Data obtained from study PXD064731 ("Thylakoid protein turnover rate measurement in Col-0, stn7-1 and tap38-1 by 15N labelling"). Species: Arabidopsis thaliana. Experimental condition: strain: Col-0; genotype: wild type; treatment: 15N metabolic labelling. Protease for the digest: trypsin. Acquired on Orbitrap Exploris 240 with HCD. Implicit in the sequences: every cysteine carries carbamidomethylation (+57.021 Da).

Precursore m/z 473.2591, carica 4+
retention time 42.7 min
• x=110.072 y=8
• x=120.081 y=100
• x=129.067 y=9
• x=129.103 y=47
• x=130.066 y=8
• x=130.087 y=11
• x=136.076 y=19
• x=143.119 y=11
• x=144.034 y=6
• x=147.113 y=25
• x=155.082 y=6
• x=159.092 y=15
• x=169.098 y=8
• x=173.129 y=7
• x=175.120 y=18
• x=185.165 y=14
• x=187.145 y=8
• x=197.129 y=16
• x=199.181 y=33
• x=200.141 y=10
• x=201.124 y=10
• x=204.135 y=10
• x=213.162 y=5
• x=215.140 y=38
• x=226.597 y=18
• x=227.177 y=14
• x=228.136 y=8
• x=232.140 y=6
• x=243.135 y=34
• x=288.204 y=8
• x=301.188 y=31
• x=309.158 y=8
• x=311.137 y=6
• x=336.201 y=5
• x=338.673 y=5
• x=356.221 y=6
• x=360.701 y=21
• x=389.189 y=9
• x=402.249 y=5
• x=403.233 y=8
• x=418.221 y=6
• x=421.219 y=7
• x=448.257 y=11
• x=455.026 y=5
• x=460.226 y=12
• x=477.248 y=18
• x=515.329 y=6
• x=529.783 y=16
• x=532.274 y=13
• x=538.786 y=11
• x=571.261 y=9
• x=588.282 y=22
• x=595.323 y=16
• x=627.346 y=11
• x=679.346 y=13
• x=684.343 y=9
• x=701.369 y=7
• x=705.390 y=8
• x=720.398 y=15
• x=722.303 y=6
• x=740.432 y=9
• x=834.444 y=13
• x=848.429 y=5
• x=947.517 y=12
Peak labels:
147.113 y(1)
204.135 y(2)
301.188 y(3)
448.257 y(4)
705.390 y(6)
834.444 y(7)
947.517 y(8)
538.786 y(9)++
595.323 y(10)++
389.189 b(3)
460.226 b(4)
588.282 b(5)
701.369 b(6)
129.103 y(1)-H2O
130.087 y(1)-NH3
529.783 y(9)-H2O++
571.261 b(5)-NH3
684.343 b(6)-NH3
356.221 internal ILE
120.081 imm F
Potential peptides:
1) KMEAQILELEEKFPGK - confident
Calculated mass: 1888.9968 Da
Error: +5.5 ppm
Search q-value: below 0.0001